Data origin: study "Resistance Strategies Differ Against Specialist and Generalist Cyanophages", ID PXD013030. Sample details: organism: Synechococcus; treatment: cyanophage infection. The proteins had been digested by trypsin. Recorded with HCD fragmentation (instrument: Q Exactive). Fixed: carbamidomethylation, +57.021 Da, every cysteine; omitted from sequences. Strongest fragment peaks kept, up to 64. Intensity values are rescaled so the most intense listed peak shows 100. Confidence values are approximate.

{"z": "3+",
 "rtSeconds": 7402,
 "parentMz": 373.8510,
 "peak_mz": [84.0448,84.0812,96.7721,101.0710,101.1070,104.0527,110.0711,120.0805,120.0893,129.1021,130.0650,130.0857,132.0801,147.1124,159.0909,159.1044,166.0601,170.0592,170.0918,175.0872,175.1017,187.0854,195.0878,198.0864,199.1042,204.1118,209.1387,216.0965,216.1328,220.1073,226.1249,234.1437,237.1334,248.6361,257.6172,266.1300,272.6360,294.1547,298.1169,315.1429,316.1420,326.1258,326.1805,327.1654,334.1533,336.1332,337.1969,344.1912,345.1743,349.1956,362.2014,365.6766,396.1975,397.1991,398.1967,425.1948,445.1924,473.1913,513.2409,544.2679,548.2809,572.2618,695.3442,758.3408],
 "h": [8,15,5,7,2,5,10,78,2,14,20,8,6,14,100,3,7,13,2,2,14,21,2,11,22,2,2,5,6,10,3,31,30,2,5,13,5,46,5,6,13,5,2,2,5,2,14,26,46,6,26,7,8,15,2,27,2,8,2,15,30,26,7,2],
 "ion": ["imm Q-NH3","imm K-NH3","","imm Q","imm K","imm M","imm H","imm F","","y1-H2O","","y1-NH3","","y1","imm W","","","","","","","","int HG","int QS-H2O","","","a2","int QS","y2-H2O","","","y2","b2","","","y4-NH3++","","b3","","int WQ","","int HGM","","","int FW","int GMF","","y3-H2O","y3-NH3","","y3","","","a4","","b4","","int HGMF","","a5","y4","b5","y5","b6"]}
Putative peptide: VHGMFWQSK - 99%
Mass error: -1.8 ppm; Intensity explained: 76%; Bond coverage: 7 of 8; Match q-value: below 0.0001; Neutral mass: 1118.531 Da; Order not fixed by the main ion series: V1-H2